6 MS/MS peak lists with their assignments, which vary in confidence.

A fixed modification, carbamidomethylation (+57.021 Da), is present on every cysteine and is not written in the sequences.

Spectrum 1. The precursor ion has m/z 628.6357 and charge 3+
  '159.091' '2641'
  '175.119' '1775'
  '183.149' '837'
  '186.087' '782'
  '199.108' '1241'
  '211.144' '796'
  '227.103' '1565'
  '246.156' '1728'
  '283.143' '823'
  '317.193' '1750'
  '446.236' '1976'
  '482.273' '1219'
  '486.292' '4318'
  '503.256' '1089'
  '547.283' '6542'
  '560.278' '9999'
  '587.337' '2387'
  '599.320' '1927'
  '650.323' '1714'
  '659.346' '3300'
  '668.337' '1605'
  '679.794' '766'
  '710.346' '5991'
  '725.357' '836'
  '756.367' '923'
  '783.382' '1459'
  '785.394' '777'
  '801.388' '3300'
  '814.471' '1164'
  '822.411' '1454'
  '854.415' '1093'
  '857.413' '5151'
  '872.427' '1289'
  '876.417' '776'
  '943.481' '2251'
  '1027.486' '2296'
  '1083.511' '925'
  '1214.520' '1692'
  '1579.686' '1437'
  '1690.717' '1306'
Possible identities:
#1 TW[+31.9898]RPLDPEFYTEAAR [0.80]
Assignments:
y5 547.283
y6 710.346
y7 857.413
b6 801.388
imm. W 159.091
b8 1027.486
y4 446.236
y1 175.119
y3 317.193
y2 246.156
PE internal 227.103
b6-H2O 783.382
PE-CO internal 199.108
RPLD internal 482.273
y9 1083.511
PL-CO internal 183.149
PL internal 211.144

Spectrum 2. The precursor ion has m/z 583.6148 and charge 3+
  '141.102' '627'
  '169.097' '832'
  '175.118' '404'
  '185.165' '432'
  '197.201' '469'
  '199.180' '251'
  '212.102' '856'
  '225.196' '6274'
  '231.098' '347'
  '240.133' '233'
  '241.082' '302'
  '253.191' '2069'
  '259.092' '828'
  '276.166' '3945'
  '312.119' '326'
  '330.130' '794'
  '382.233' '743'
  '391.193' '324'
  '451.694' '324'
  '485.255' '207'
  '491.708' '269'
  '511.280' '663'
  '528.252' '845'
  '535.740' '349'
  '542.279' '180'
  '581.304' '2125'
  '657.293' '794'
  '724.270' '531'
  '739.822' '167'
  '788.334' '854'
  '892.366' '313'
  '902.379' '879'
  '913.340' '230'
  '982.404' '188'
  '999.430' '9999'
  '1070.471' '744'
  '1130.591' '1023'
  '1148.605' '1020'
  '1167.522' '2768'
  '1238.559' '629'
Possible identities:
#1 [+26.0157]-IIEEAPAPNMEHDTR [0.85]
Monoisotopic mass: 1747.8199 Da | Precursor error: +1.5 ppm | From protein: Methylcrotonoyl-CoA carboxylase subunit alpha, mitochondrial (mccc-1, O45430)
Assignments:
y8 999.430
a2 225.196
y2 276.166
y10 1167.522
b2 253.191
y7 902.379
PN internal 212.102
y6 788.334
y4 528.252
AP internal 169.097
EE internal 259.092
EEA internal 330.130
y5 657.293
y9 1070.471
b3 382.233
b4 511.280
y11 1238.559
AP-CO internal 141.102
PNMEHD internal 724.270
y1 175.118
y9^2+ 535.740
EE-CO internal 231.098
EEA-H2O internal 312.119
y3 391.193
y7^2+ 451.694
EE-H2O internal 241.082
y8-NH3^2+ 491.708
APA internal 240.133
y8-NH3 982.404
y13-H2O^2+ 739.822

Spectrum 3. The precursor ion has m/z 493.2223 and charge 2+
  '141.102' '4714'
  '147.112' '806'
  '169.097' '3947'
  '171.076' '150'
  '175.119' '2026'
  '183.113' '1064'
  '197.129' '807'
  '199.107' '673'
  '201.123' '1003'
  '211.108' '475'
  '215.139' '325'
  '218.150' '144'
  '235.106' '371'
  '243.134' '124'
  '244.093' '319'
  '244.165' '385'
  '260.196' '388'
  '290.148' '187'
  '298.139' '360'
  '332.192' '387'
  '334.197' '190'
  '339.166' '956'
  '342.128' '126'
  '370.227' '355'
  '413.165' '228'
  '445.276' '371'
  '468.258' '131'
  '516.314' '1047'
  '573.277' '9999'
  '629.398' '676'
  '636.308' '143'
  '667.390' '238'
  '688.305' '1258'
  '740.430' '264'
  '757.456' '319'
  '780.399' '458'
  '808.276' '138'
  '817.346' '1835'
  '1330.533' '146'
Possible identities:
#1 [+26.0157]-AAEDPWDR [0.85]
Monoisotopic mass: 984.4301 Da | Precursor error: -0.1 ppm | From protein: Propionyl-CoA carboxylase beta chain, mitochondrial (pccb-1, Q20676)
Assignments:
y4 573.277
a2 141.102
b2 169.097
y1 175.119
y6 817.346
y5 688.305
b3 298.139
b4 413.165
y2 290.148
EDP internal 342.128

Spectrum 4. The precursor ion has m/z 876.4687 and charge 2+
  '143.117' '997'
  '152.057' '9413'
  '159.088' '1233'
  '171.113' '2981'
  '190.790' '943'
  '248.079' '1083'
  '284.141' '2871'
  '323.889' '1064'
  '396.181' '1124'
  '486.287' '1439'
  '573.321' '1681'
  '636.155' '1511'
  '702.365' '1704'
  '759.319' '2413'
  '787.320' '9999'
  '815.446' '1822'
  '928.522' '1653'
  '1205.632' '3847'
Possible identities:
#1 AVFDLGGYIIESPLEK as its M+1 isotope [0.90]
Monoisotopic mass: 1749.9189 Da | From protein: Acyl-CoA dehydrogenase family member 9, mitochondrial (acdh-13, H2KYN3)
Assignments:
y11 1205.632
b2 171.113
y7 815.446
y6 702.365
y5 573.321
y8 928.522
y4 486.287
a2 143.117

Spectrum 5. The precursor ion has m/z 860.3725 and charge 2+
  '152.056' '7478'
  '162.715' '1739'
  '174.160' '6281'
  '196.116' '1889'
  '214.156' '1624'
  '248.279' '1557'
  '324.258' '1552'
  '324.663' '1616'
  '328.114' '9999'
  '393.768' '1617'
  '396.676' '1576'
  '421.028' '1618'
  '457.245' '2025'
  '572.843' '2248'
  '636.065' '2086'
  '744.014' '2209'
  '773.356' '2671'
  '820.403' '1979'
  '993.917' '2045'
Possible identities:
#1 PDDISNEEYAEFYK [0.60]
Assignments:
b3 328.114
y3 457.245
y6 820.403

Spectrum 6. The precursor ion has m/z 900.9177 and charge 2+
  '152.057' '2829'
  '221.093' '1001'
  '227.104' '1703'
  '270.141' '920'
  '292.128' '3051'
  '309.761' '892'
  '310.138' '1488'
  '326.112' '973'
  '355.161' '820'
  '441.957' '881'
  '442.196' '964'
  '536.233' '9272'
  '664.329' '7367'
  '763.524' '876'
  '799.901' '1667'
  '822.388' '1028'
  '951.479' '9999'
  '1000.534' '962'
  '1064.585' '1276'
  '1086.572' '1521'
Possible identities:
#1 YGSDAENISTVKPEQY [0.90]
Monoisotopic mass: 1799.8214 Da | Precursor error: -0.3 ppm | From protein: 1-phosphatidylinositol-5-phosphate 4-kinase (ppk-2, Q9BL73)
Assignments:
y8 951.479
y4 536.233
y5 664.329
y2-H2O 292.128
PE internal 227.104
y2 310.138
b2 221.093
PEQ internal 355.161

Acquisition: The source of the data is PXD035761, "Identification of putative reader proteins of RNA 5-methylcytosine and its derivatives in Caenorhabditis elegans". The sample analysed here came from Caenorhabditis elegans. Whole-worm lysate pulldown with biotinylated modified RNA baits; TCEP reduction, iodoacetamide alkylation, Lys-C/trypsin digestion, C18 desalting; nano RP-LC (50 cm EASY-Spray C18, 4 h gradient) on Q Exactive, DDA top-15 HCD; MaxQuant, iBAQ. For digestion, trypsin was used. What were the spectra measured on? Q Exactive. The peak lists were processed by MaxQuant, which moves fragments of known charge to their 1+ m/z.